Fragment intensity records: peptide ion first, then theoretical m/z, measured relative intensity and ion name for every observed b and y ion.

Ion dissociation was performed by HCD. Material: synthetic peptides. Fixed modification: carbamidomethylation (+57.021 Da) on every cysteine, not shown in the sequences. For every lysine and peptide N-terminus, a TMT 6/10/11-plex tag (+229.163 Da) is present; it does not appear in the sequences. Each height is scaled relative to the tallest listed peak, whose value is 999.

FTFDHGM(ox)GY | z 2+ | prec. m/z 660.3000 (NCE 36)
182.081 30 y1+
239.103 50 y2+
377.239 60 b1+
386.138 10 y3+
439.224 320 b5++
467.735 450 b6++
478.286 70 b2+
541.252 50 b7++
569.763 30 b8++
580.218 10 y5+
625.355 70 b3+
740.382 999 b4+
877.441 90 b5+
934.462 40 b6+

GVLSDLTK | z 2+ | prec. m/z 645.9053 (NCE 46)
287.192 909 b1+
376.276 430 y1+
386.260 839 b2+
477.323 320 y2+
499.344 370 b3+
586.376 170 b4+
590.407 290 y3+
701.403 999 b5+
705.434 70 y4+
792.466 120 y5+
814.487 100 b6+
905.551 60 y6+
915.535 30 b7+

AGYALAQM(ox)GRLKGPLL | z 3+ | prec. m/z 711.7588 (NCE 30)
301.207 799 b1+
342.239 200 y3+
358.229 300 b2+
399.260 200 y4+
521.292 399 b3+
541.866 399 y8++
592.329 799 b4+
615.384 100 y9++
632.837 200 b10++
689.379 100 b11++
705.413 999 b5+
714.932 100 y11++
756.518 399 y5+
771.474 200 y12++
776.450 599 b6+
806.992 200 y13++
869.602 300 y6+
888.524 200 y14++
904.509 200 b7+
917.035 300 y15++

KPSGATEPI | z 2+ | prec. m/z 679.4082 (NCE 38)
132.102 50 y1+
229.155 999 y2+
414.771 50 b4++
450.289 180 b5++
500.813 390 b6++
565.335 969 b7++
587.428 410 b1+
613.861 190 b8++
771.388 30 y8+
828.534 30 b4+
899.571 70 b5+
1000.619 80 b6+
1129.662 220 b7+

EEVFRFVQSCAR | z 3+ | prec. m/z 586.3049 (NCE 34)
175.119 739 y1+
246.156 110 y2+
359.213 250 b1+
406.187 130 y3+
434.211 50 y7++
445.750 679 b5++
488.255 669 b2+
493.219 500 y4+
512.261 80 y8++
519.284 110 b6++
568.819 460 b7++
587.324 999 b3+
621.277 849 y5+
632.848 480 b8++
635.330 609 y10++
676.364 440 b9++
699.851 370 y11++
720.346 400 y6+
734.392 240 b4+
756.379 679 b10++
791.898 569 b11++
867.414 579 y7+

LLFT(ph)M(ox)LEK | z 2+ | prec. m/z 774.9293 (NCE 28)
343.254 999 b1+
376.276 849 y1+
456.338 869 b2+
505.318 360 y2+
603.407 589 b3+
618.402 250 y3+
765.438 949 y4+
1173.583 150 b7+
1206.604 200 y7+

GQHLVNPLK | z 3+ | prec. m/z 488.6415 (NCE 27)
276.658 599 b3++
293.710 340 y3++
333.200 999 b4++
350.731 130 y4++
376.276 180 y1+
382.734 519 b5++
400.266 10 y5++
415.250 40 b2+
439.756 609 b6++
552.309 310 b3+
586.413 420 y3+
665.393 70 b4+
700.456 280 y4+
764.462 50 b5+
799.524 80 y5+
878.505 40 b6+